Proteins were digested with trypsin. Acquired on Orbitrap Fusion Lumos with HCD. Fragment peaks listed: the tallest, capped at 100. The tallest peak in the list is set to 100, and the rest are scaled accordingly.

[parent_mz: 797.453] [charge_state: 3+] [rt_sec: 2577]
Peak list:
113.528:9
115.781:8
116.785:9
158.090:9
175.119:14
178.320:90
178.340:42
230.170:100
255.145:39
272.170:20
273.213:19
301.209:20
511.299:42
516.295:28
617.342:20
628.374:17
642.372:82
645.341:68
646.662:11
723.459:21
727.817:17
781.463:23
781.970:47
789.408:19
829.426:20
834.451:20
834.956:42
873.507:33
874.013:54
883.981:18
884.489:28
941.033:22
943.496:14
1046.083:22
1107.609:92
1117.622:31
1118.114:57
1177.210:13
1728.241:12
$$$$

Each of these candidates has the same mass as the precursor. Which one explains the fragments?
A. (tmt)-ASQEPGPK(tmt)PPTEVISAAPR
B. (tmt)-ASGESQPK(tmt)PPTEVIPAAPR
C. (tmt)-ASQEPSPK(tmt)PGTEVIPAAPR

Answer: C ((tmt)-ASQEPSPK(tmt)PGTEVIPAAPR). How many b and y ions does each candidate match? 6 for A, 8 for B and 14 for C.

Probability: 0.99
Annotation: 230.17 -> intact tag, 1107.61 -> y11, 642.37 -> b8²⁺, 645.34 -> b4, 874.01 -> y15²⁺ 13C, 511.30 -> y5, 255.15 -> y2-NH3, 873.51 -> y15²⁺, 884.49 -> b13²⁺ 13C, 516.30 -> b3, 781.46 -> y13²⁺, 723.46 -> y7, 834.45 -> b12²⁺, 829.43 -> b6, 272.17 -> y2, 301.21 -> b1, 617.34 -> a4, 273.21 -> a1, 883.98 -> b13²⁺, 175.12 -> y1, 158.09 -> y1-NH3